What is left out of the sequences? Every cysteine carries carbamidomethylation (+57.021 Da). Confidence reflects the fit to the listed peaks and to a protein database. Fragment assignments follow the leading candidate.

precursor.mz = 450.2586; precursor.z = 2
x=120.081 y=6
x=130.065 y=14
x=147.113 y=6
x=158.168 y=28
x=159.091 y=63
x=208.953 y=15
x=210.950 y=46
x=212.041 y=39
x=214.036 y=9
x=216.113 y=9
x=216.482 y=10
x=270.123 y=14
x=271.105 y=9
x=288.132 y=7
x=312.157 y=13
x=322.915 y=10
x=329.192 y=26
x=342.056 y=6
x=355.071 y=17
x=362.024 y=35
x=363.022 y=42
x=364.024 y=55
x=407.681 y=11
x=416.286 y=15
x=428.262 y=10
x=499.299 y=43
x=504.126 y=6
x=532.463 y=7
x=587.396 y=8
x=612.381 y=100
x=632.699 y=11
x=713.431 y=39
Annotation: 612.38 y6 | 159.09 immonium W | 499.30 y5 | 713.43 y7 | 329.19 y3 | 270.12 b2-H2O | 428.26 y4 | 288.13 b2
ID: WTLAVPGR
Posterior probability: 99%
Other candidates: n/a
Mods: none
Molecular formula: C42H66N12O10
Calculated monoisotopic mass: 898.5025 Da
Precursor error: +0.2 ppm
Backbone bonds with an ion: 5 of 7
Measured neutral mass: 898.503 Da

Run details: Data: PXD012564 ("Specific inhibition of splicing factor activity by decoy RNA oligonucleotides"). Organism: Homo sapiens. Sample conditions: strain: HEK293; material: nuclear extract; extract: biotinylated RNA oligonucleotide pull-down. The enzyme used for digestion was trypsin. Instrument of acquisition: Q Exactive. Processing: isotope clusters collapsed and converted to charge 1; other peaks left as measured.